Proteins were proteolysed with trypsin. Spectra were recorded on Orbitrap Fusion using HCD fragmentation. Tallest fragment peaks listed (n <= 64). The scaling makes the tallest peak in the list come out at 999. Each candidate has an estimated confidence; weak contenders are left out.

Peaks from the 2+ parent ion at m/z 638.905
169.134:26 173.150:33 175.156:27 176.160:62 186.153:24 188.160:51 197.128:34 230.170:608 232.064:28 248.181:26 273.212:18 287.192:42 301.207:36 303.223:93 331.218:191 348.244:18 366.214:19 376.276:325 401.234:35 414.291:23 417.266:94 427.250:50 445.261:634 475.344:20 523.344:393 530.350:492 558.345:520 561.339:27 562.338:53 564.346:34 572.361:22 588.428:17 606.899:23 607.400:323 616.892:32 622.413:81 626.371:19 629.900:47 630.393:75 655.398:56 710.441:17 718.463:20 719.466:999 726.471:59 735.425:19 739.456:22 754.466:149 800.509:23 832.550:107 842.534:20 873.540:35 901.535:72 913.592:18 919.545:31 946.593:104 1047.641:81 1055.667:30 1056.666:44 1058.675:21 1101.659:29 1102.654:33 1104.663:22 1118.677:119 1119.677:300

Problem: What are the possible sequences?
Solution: [TMT6plex]-TNLPVFK[TMT6plex]
ID confidence: firm

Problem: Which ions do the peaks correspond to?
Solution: 169.134 is internal-PV-28 | 197.128 is internal-PV | 230.170 is cleaved tag | 303.223 is a1 | 331.218 is b1 | 376.276 is y1 | 417.266 is a2 | 427.250 is b2-18 | 445.261 is b2 | 523.344 is y2 | 530.350 is a3 | 558.345 is b3 | 622.413 is y3 | 629.900 is parent-18^2 | 630.393 is parent-17^2 | 655.398 is b4 | 719.466 is y4 | 726.471 is a5 | 754.466 is b5 | 832.550 is y5 | 873.540 is a6 | 901.535 is b6 | 946.593 is y6

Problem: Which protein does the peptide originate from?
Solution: Sorting nexin-3 (Snx3, Q9VG51), residues 60 to 66.

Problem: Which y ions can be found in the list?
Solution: y1, y2, y3, y4, y5 and y6.

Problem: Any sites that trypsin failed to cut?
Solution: None were missed.